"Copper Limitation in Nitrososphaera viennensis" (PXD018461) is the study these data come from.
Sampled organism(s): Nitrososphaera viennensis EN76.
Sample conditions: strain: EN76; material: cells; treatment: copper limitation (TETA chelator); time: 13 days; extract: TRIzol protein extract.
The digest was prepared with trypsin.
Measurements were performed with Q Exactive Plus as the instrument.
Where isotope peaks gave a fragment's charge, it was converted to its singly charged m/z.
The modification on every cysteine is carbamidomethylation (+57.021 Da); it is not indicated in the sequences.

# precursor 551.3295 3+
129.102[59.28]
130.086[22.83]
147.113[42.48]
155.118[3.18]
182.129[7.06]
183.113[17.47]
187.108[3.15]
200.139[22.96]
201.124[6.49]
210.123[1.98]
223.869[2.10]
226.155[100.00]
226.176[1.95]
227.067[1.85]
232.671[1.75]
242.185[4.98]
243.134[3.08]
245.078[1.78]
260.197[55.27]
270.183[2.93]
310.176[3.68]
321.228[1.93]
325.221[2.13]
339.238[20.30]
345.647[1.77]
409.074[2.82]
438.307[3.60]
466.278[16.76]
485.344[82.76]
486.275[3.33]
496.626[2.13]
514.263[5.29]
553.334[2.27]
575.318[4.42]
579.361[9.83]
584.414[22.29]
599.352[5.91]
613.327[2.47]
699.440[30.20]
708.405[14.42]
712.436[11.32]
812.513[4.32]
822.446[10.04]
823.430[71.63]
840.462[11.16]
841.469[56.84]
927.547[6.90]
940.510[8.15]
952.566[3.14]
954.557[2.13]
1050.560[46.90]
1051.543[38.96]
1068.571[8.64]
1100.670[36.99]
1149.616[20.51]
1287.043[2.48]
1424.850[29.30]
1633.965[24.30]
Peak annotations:
147.113,y1+ +K
260.197,y2+ +I
485.344,y4+ +PK
584.414,y5+ +V
699.440,y6+ +D
927.547,y8+ +DI
1424.850,y12+
840.462,b7+
1068.571,b9+ +ID
129.102,y1-H2O+
130.086,y1-NH3+
242.185,y2-H2O+
210.123,b2-H2O+
310.176,b3-NH3+
466.278,b4-NH3+
579.361,b5-NH3+
708.405,b6-NH3+
822.446,b7-H2O+
823.430,b7-NH3+
1050.560,b9-H2O+
1051.543,b9-NH3+
1149.616,b10-H2O+
575.318,b10-H2O++
200.139,a2+
226.155,internal PK
227.067,internal ED-H2O
243.134,internal IE
245.078,internal ED
325.221,internal VPK
339.238,internal PKI
438.307,internal VPKI
514.263,internal RIED
Peptide call: QVVRIEDIDVPKIK - confident
Theoretical neutral mass: 1650.9669 Da
Mass error: -0.1 ppm
Matched intensity: 78%
Bond coverage: 8 of 13
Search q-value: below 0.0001
Protein: Putative NAD-dependent alcohol dehydrogenase (NVIE_018980, A0A060HSL0)
Location: 32-45
Precursor neutral mass: 1650.967 Da